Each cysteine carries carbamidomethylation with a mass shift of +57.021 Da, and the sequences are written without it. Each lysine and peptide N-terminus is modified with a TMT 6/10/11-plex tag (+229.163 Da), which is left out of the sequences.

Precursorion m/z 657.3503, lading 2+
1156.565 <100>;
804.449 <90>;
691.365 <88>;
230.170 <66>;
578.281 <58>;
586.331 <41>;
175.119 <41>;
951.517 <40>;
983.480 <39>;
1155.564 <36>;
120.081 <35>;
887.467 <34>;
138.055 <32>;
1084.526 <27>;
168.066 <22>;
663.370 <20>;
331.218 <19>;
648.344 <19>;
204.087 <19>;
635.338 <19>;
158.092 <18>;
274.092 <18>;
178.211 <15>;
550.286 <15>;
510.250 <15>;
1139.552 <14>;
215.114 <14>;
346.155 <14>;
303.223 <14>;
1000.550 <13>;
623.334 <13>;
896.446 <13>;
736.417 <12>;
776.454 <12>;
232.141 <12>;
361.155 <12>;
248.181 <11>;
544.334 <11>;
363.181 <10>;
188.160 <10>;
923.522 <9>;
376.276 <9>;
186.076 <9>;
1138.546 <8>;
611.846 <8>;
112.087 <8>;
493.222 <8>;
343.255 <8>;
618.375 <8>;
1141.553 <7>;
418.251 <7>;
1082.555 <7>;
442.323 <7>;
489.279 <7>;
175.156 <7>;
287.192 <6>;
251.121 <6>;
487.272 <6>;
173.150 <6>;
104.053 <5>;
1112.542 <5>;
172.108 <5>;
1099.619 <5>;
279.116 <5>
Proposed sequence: TSCLLFMGR
Chance of being right: 99%
Mods: only the fixed ones
Molecular formula: C54[13C]4H97N14[15N]O15S2
Theoretical neutral mass: 1312.6835 Da
Precursor mass error: +2.0 ppm
Backbone bonds with an ion: 8 of 8
Protein: Serpin domain-containing protein (SERPIND1, A0ABI8AET7)
Position in protein: 481-489
Observed mass: 1312.686 Da
Stretches of unproven order: none
Fragment annotation: 104.053 -> imm(M); 112.087 -> imm(R-NH3); 120.081 -> imm(F); 158.092 -> y1-NH3; 175.119 -> y1; 215.114 -> y2-NH3; 230.170 -> intact tag; 232.141 -> y2; 251.121 -> internal FM-CO; 279.116 -> internal FM; 303.223 -> a1; 331.218 -> b1; 346.155 -> y3-NH3; 361.155 -> internal SCL; 363.181 -> y3; 418.251 -> b2; 493.222 -> y4-NH3; 510.250 -> y4; 550.286 -> a3; 578.281 -> b3; 623.334 -> y5; 648.344 -> precursor-H2O++; 663.370 -> a4; 691.365 -> b4; 736.417 -> y6; 776.454 -> a5; 804.449 -> b5; 896.446 -> y7; 923.522 -> a6; 951.517 -> b6; 983.480 -> y8; 1082.555 -> b7

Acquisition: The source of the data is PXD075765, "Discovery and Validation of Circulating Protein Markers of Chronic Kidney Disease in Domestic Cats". Organism: Felis catus. The study sought serum protein biomarkers for early detection of chronic kidney disease in domestic cats. Serum from cats with chronic kidney disease and healthy control cats was profiled by shotgun proteomics in two independent cohorts. Proteins were digested with trypsin. Spectra from Orbitrap Fusion Lumos.